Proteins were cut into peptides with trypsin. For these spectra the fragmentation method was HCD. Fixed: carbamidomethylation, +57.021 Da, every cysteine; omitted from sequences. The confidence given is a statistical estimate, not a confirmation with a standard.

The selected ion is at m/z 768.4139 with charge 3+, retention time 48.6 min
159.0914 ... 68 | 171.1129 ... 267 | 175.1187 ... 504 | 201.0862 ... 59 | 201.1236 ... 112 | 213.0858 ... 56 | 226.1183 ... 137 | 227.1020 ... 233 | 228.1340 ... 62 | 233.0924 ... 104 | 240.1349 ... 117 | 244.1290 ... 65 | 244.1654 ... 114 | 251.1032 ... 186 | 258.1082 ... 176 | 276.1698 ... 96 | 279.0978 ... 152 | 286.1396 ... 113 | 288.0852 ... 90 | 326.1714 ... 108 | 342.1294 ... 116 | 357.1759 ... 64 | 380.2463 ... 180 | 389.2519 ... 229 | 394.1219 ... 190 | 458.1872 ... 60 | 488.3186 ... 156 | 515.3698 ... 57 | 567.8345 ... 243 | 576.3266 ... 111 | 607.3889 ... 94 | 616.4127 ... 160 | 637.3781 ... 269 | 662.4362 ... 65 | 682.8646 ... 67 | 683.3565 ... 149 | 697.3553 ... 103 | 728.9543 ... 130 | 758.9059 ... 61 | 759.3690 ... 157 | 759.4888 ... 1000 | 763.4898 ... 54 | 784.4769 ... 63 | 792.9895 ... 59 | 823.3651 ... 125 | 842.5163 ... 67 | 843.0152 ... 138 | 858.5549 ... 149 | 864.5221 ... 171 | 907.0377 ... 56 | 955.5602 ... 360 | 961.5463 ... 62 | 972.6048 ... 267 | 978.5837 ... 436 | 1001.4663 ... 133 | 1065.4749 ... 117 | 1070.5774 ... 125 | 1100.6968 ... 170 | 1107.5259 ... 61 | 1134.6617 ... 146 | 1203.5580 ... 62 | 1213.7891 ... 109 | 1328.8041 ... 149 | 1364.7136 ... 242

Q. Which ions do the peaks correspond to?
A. 759.4888 = y6; 175.1187 = y1; 955.5602 = y16²⁺; 637.3781 = y16³⁺; 972.6048 = y8; 227.1020 = PE internal; 389.2519 = FKI internal; 394.1219 = b3; 251.1032 = a2; 380.2463 = y6²⁺; 1100.6968 = y9; 279.0978 = b2; 858.5549 = y7; 1328.8041 = y11; 728.9543 = y12²⁺; 1070.5774 = y18²⁺; 342.1294 = DPE internal; 1213.7891 = y10; 326.1714 = PEV internal; 697.3553 = PEVQKD internal; 276.1698 = FK internal; 607.3889 = y10²⁺; 842.5163 = y14²⁺; 662.4362 = y5; 244.1290 = KD internal; 357.1759 = EVQ internal; 784.4769 = y13-NH3²⁺; 228.1340 = VQ internal; 1203.5580 = b10; 792.9895 = y13²⁺; 515.3698 = y4; 213.0858 = DP internal; 907.0377 = y15²⁺

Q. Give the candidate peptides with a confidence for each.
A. YDDPEVQKDIKNVPFKIVR
Estimated confidence: almost certain, 99%